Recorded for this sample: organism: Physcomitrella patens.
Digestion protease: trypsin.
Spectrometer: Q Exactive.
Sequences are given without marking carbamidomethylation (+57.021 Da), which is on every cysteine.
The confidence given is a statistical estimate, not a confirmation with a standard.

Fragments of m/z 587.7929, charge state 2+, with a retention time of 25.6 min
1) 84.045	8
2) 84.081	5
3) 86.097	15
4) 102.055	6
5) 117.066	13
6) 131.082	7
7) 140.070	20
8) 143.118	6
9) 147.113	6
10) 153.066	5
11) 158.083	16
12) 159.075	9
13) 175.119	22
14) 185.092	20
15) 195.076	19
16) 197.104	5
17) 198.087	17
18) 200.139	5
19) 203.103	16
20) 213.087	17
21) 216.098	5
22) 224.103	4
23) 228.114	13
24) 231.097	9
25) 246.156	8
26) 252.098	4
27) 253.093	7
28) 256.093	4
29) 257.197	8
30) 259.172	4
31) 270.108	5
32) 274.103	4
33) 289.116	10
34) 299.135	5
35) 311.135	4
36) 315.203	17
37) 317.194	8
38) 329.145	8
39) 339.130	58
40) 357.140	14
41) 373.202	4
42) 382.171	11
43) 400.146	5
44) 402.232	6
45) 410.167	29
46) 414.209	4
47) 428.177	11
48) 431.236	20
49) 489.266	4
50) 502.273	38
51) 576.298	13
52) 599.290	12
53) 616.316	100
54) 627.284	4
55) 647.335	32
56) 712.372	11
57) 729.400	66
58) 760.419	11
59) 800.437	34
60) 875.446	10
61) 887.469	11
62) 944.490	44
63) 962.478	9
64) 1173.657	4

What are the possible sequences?
ETGSALNANAAR (confident, 99%)

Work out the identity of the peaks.
84.045 = imm E-H2O, 86.097 = imm L/I, 102.055 = a1, 131.082 = int(TG-CO), 159.075 = int(TG), 175.119 = y1, 198.087 = int(GSA-H2O), 203.103 = a2, 213.087 = b2-H2O, 216.098 = int(GSA), 231.097 = b2, 246.156 = y2, 270.108 = b3-H2O, 317.194 = y3, 357.140 = b4-H2O, 414.209 = y4-NH3, 428.177 = b5-H2O, 431.236 = y4, 502.273 = y5, 599.290 = y6-NH3, 616.316 = y6, 712.372 = y7-NH3, 729.400 = y7, 800.437 = y8, 887.469 = y9, 944.490 = y10

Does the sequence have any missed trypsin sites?
The peptide contains none.

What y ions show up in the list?
y1, y2, y3, y4, y5, y6, y7, y8, y9 and y10.

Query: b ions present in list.
b2.

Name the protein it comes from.
Uncharacterized protein (LOC112280347, A0A2K1KTD0, Physcomitrium patens), residues 99 to 110.